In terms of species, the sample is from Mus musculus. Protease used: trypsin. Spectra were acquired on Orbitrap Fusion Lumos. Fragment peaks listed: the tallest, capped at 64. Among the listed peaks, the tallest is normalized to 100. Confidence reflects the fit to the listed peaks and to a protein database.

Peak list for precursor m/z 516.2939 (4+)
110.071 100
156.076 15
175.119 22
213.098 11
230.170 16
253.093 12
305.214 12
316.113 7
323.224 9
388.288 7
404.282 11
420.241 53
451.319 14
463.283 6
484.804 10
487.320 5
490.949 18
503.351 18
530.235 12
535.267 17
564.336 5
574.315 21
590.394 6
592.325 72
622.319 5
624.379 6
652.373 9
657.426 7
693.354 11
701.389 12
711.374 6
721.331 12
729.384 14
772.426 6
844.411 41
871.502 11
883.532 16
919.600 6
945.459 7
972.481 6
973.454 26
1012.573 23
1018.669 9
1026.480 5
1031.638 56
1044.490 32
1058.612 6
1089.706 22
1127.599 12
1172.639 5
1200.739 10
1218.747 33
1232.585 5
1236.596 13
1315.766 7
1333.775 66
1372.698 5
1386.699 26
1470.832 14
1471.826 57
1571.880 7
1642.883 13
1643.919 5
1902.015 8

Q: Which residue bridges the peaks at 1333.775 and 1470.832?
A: Subtraction gives 137.057, which matches the residue mass of histidine (H) (137.059).

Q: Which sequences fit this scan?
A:
1. (+304.21)-DATHDEAVQALK(+304.21)R (0.99)

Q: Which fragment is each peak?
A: 175.12: y1+, 919.60: y5+, 1018.67: y6+, 1089.71: y7+, 1218.75: y8+, 1333.78: y9+, 1470.83: y10+, 490.95: y10+++, 1571.88: y11+, 420.24: b1+, 592.33: b3+, 729.38: b4+, 844.41: b5+, 973.45: b6+, 1044.49: b7+, 590.39: y2-NH3+, 1200.74: y8-H2O+, 1315.77: y9-H2O+, 574.32: b3-H2O+, 711.37: b4-H2O+, 1026.48: b7-H2O+, 463.28: a2+, 564.34: a3+, 701.39: a4+, 945.46: a6+, 253.09: internal HD, 316.11: internal DEA, 110.07: H immonium, 305.21: cleaved tag

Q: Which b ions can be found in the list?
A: b1, b3, b4, b5, b6 and b7.